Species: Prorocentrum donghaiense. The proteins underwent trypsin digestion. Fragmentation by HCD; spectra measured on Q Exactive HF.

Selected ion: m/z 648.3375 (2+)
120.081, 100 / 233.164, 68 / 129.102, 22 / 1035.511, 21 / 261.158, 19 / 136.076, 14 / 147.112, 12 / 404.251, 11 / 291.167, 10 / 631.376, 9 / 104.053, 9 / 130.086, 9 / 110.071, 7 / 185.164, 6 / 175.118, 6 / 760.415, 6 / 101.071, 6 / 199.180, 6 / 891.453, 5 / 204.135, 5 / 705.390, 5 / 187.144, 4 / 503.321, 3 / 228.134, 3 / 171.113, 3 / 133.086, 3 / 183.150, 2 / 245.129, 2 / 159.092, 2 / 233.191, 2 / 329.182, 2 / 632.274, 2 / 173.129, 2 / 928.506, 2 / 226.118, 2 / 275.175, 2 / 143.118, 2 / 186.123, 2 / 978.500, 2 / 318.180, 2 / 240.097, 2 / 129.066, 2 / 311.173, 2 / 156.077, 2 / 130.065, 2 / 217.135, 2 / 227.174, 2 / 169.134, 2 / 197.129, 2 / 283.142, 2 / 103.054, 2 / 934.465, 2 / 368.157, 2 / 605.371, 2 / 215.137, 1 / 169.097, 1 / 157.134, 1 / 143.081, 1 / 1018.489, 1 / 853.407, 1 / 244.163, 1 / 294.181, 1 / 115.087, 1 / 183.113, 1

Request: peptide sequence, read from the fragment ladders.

The precursor's neutral mass is 1294.660 Da, given m/z 648.3375 and charge 2+.

y ions in order from the C-terminus, measured from water plus a proton (19.018):
y1 147.112: +128.094 = K
y2 204.135: +57.023 = G
y3 291.167: +87.032 = S
y4 404.251: +113.084 = L/I
y5 503.321: +99.070 = V
y? 631.376: +128.055 = tentatively Q, or A + G, order unknown
y? 760.415: +129.039 = E
y? 891.453: +131.038 = M
y? 978.500: +87.047 = S
y? 1035.511: +57.011 = G
Difference between MH+ and the last y ion: 260.16 = tentatively F + L/I, order unknown

For the b series, read from the N-terminus and start from a proton (1.007):
b2 261.158: +260.151 = tentatively F + L/I, order unknown
b3 318.180: +57.022 = G

Reading, N- to C-terminus: <gap 260.151>GSME<gap 128.055>VLSGK (unresolved stretches are given as masses). Read L as L or I.

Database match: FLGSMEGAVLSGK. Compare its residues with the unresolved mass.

FL weighs 260.152, for the gap of 260.151.
GA weighs 128.059, for the gap of 128.055.
Calculated mass 1294.659 Da; observed 1294.660 Da.

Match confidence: 99%
Fragment annotation:
int GA-CO	101.07
imm M	104.05
imm F	120.08
int GA	129.07
y1-H2O	129.10
y1-NH3	130.09
int LG-CO	143.12
y1	147.11
int LG	171.11
y2-H2O	186.12
y2	204.14
int GAV	228.13
a2	233.16
b2	261.16
y3	291.17
b3	318.18
y4	404.25
y5	503.32
y7	631.38
y8	760.42
y9	891.45
y10	978.50
y11-NH3	1018.49
y11	1035.51